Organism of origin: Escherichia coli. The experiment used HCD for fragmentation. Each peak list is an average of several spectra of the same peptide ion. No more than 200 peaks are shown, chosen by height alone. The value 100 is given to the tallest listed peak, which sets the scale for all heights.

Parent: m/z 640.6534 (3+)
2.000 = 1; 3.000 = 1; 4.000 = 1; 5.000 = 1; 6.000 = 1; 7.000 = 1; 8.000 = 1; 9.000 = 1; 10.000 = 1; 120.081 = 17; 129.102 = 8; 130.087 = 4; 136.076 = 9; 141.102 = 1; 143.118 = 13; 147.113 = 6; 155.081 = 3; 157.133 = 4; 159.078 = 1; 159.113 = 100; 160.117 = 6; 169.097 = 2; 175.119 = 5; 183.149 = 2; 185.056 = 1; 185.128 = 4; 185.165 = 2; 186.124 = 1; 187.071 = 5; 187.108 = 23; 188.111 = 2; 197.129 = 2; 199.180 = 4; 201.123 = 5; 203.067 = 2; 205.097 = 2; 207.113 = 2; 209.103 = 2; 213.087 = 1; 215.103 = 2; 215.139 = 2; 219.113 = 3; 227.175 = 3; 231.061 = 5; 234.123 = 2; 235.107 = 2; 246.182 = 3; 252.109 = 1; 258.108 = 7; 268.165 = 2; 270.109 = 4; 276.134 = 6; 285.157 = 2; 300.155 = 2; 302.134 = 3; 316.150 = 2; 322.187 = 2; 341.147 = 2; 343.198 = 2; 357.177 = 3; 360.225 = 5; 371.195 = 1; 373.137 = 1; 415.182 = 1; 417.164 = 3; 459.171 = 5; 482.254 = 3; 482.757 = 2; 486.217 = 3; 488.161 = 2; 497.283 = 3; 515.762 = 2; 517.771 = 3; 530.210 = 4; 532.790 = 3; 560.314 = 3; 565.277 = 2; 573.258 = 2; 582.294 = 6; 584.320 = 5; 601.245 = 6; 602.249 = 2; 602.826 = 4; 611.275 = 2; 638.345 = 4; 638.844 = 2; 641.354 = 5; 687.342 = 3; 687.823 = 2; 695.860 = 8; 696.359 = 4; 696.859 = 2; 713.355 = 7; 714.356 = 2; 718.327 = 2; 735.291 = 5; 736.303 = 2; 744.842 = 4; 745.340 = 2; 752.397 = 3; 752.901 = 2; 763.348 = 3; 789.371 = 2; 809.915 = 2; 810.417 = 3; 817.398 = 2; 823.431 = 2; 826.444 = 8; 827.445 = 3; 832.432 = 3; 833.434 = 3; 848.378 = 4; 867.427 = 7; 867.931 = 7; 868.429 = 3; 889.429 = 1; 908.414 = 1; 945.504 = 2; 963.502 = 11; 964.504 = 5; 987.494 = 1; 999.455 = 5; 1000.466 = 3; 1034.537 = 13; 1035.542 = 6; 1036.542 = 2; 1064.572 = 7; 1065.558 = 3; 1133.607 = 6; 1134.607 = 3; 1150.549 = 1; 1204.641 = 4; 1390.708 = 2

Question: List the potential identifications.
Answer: SVDDIDAAVAHLESHNVK - 99%

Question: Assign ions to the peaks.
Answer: 129.102 y1-H2O, 130.087 y1-NH3, 147.113 y1, 159.078 DA-CO internal, 159.113 a2, 160.117 a2 isotope, 169.097 b2-H2O, 187.071 DA internal, 187.108 b2, 188.111 b2 isotope, 203.067 DD-CO internal, 209.103 AH internal, 215.103 VD internal, 231.061 DD internal, 246.182 y2, 252.109 HN internal, 258.108 DAA internal, 300.155 IDA internal, 302.134 b3, 322.187 AHL internal, 343.198 y3-NH3, 357.177 DAAV internal, 360.225 y3, 371.195 IDAA internal, 415.182 DIDA internal, 417.164 b4, 459.171 DDID internal, 482.254 y8++, 482.757 y8++ isotope, 497.283 y4, 517.771 y9++, 584.320 y5, 602.826 y11++, 638.345 y12++, 638.844 y12++ isotope, 687.342 y13-NH3++, 695.860 y13++, 696.359 y13++ isotope, 696.859 y13++ 2nd isotope, 713.355 y6, 714.356 y6 isotope, 752.397 y14++, 752.901 y14++ isotope, 809.915 y15++, 810.417 y15++ isotope, 826.444 y7, 827.445 y7 isotope, 867.427 y16++, 867.931 y16++ isotope, 868.429 y16++ 2nd isotope, 963.502 y8, 964.504 y8 isotope, 1034.537 y9, 1035.542 y9 isotope, 1036.542 y9 2nd isotope, 1133.607 y10, 1134.607 y10 isotope, 1204.641 y11, 1390.708 y13